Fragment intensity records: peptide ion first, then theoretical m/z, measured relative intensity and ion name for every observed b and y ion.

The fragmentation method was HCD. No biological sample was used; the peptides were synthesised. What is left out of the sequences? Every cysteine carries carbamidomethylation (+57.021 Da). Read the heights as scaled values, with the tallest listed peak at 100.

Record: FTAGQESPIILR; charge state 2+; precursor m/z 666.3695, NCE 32
  175.119 26 = y1
  249.123 34 = b2
  288.203 18 = y2
  377.182 4 = b4
  401.287 11 = y3
  505.241 5 = b5
  514.371 5 = y4
  611.424 59 = y5
  698.456 84 = y6
  827.499 88 = y7
  955.557 28 = y8
  1012.579 100 = y9
  1083.616 94 = y10
  1184.663 7 = y11

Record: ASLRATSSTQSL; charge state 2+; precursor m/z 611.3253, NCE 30
  132.102 35 = y1
  159.076 16 = b2
  219.134 100 = y2
  347.193 11 = y3
  499.299 6 = b5
  545.778 21 = b11^2+
  600.346 17 = b6
  687.378 22 = b7
  774.410 36 = b8
  875.458 44 = b9
  1003.517 63 = b10
  1090.549 11 = b11

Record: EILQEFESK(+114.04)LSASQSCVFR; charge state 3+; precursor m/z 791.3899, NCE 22
  175.119 16 = y1
  243.134 59 = b2
  322.187 15 = y2
  356.218 24 = b3
  421.256 7 = y3
  442.208 17 = y7^2+
  477.727 8 = y8^2+
  484.277 20 = b4
  577.785 17 = y10^2+
  581.286 18 = y4
  613.319 19 = b5
  666.346 11 = b10^2+
  668.318 75 = y5
  698.854 15 = y11^2+
  709.862 9 = b11^2+
  742.370 46 = y12^2+
  745.380 13 = b12^2+
  760.388 14 = b6
  796.377 44 = y6
  806.891 24 = y13^2+
  880.425 99 = y14^2+
  883.409 97 = y7
  889.430 15 = b7
  896.442 7 = b15^2+
  944.947 99 = y15^2+
  954.446 53 = y8
  976.462 18 = b8
  1008.976 80 = y16^2+
  1041.478 78 = y9
  1065.518 100 = y17^2+
  1154.562 20 = y10
  1218.600 7 = b9
  1331.684 8 = b10

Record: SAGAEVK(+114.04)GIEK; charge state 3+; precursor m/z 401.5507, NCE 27
  147.113 32 = y1
  159.076 70 = b2
  216.098 14 = b3
  276.155 27 = y2
  287.135 7 = b4
  344.703 5 = y5^2+
  389.239 7 = y3
  394.237 13 = y6^2+
  416.178 11 = b5
  446.261 100 = y4
  458.759 10 = y7^2+
  494.277 40 = y8^2+
  515.246 5 = b6
  522.788 27 = y9^2+
  558.306 11 = y10^2+
  688.399 75 = y5
  787.467 41 = y6
  916.510 28 = y7
  987.547 3 = y8

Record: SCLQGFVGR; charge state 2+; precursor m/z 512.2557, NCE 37
  175.119 17 = y1
  232.140 20 = y2
  248.070 84 = b2
  331.209 14 = y3
  361.154 8 = b3
  478.277 11 = y4
  535.299 100 = y5
  663.357 77 = y6
  776.441 83 = y7

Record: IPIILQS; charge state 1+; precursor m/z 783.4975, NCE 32
  211.144 46 = b2
  234.108 9 = y2
  324.228 100 = b3
  347.193 6 = y3
  437.312 70 = b4
  460.277 3 = y4
  550.396 17 = b5
  670.413 7 = y6
  678.455 9 = b6

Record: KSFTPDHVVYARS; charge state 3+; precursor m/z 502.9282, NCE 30
  106.050 2 = y1
  216.134 4 = b2
  262.151 1 = y2
  333.188 11 = y3
  347.698 1 = y6^2+
  407.198 55 = b7^2+
  416.227 20 = y7^2+
  456.732 21 = b8^2+
  464.250 3 = b4
  473.741 3 = y8^2+
  496.251 42 = y4
  506.267 6 = b9^2+
  522.267 53 = y9^2+
  572.791 26 = y10^2+
  587.798 1 = b10^2+
  595.320 100 = y5
  646.325 22 = y11^2+
  676.330 22 = b6
  689.841 76 = y12^2+
  694.388 32 = y6
  813.389 18 = b7
  831.447 6 = y7
  946.474 2 = y8
  1043.527 14 = y9
  1144.575 2 = y10

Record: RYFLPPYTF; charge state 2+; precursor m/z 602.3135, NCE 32
  166.086 20 = y1
  267.134 29 = y2
  290.666 3 = b4^2+
  339.192 25 = b5^2+
  387.719 3 = b6^2+
  467.240 10 = b3
  519.774 2 = b8^2+
  527.250 3 = y4
  580.324 100 = b4
  624.303 24 = y5
  677.377 7 = b5
  774.430 1 = b6
  937.493 40 = b7
  1038.541 8 = b8

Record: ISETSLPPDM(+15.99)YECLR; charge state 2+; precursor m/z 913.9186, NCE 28
  175.119 2 = y1
  201.123 4 = b2
  330.166 2 = b3
  431.214 4 = b4
  448.234 3 = y3
  518.246 10 = b5
  550.231 2 = y8^2+
  598.757 66 = y9^2+
  631.330 5 = b6
  655.299 2 = y10^2+
  740.340 2 = y5
  887.375 3 = y6
  1002.402 3 = y7
  1099.455 8 = y8
  1196.507 100 = y9
  1309.592 4 = y10
  1396.624 4 = y11

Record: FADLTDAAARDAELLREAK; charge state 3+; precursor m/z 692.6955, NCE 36
  147.113 4 = y1
  218.150 4 = y2
  219.113 34 = b2
  334.140 53 = b3
  447.224 1 = b4
  503.294 1 = y4
  600.838 1 = y10^2+
  616.378 4 = y5
  636.357 4 = y11^2+
  671.875 7 = y12^2+
  707.394 61 = y13^2+
  729.462 7 = y6
  764.908 40 = y14^2+
  815.431 72 = y15^2+
  865.447 26 = b16^2+
  871.973 46 = y16^2+
  929.487 100 = y17^2+
  929.968 78 = b17^2+
  965.005 45 = y18^2+
  965.487 40 = b18^2+
  1044.568 4 = y9

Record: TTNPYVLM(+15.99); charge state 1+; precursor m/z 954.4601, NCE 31
  166.053 42 = y1
  203.103 10 = b2
  279.137 72 = y2
  317.146 26 = b3
  378.206 26 = y3
  414.198 36 = b4
  577.262 32 = b5
  638.322 100 = y5
  676.330 30 = b6
  752.365 6 = y6
  789.414 4 = b7